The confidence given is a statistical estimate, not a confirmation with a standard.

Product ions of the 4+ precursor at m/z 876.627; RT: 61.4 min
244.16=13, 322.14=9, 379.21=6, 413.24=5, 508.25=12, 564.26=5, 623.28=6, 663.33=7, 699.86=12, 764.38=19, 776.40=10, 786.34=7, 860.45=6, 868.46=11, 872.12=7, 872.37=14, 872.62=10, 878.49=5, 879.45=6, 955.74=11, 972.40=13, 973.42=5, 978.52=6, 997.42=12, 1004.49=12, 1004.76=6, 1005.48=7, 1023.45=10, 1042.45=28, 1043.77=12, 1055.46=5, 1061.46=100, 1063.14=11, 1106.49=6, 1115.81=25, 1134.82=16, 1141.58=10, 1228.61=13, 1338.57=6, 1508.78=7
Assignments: {"b3": 322.14, "y3": 379.21, "y4": 508.25, "y5": 623.28, "y6": 786.34, "parent-18(4+)": 872.12, "parent-17(4+)": 872.37, "parent-17(4+)+i": 872.62, "y8": 972.40, "y16(2+)": 997.42, "y25(3+)": 1023.45, "y27(3+)": 1061.46, "y28(3+)": 1115.81, "y29(3+)": 1134.82}
Leading candidate: TGYGGGFNERENVEYIEREESDGEYDEFGR
Match confidence: 90%
Modifications: none; Elemental formula: C149H211N41O58; Matched intensity: 50%; Bonds covered: 10 of 29; Organism: Homo sapiens; Stretches of unproven order: G6-E14, Y15-D22, G23-E24, F28-R30
Probably mixed in: LIEGLSHEVIVSAACGR (2+, m/z 877.47): b4 413.24, y6 564.26, y7 663.33, b8 879.45, b9 978.52, y11 1141.58, y12 1228.61

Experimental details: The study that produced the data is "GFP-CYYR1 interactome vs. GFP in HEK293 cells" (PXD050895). Sample: Homo sapiens. The sample: strain: HEK293; material: cell lysate; extract: GFP-Trap affinity pull-down. The protein sample was treated with trypsin for digestion. Spectra from Q Exactive HF-X, fragmentation method HCD.